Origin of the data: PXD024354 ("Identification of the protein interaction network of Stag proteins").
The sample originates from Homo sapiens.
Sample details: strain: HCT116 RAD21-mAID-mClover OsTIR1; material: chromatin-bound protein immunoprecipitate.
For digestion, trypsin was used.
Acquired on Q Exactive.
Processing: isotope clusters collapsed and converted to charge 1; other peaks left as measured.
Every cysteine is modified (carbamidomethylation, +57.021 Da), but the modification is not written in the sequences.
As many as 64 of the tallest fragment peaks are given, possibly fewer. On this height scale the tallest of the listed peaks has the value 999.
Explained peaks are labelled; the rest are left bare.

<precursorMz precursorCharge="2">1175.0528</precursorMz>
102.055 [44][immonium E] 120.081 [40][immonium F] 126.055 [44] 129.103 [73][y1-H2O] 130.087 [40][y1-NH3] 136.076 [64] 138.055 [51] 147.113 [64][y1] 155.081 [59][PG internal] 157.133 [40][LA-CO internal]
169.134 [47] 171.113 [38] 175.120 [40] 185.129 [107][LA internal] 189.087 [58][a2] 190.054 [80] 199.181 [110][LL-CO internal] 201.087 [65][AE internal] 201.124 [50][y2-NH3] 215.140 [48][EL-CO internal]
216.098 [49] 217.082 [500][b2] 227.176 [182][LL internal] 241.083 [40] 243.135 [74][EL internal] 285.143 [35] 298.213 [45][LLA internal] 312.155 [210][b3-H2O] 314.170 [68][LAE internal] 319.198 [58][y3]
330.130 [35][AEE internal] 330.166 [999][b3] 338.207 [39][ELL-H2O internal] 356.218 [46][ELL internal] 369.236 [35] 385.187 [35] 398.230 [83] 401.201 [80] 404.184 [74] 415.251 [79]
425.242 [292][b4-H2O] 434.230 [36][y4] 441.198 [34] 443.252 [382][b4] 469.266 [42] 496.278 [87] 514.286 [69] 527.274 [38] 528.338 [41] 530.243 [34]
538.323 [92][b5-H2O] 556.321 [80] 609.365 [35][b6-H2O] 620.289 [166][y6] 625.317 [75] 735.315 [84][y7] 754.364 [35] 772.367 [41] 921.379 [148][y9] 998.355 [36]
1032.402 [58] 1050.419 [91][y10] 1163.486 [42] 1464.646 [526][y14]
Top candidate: SELLLAEEPGFLEGEDGEDTAK (prob. 0.98)
Modified residues: none
Formula: C101H157N23O41
Calculated mass: 2348.0907 Da
Mass error: +0.1 ppm
Share of listed intensity explained: 76%
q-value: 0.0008
From protein: WD repeat-containing protein 46 (WDR46, O15213)
Organism: Homo sapiens
Residues whose order the peaks leave open: S1-E2, L5-E8, P9-L12, G14-E15, G17-E18, T20-A21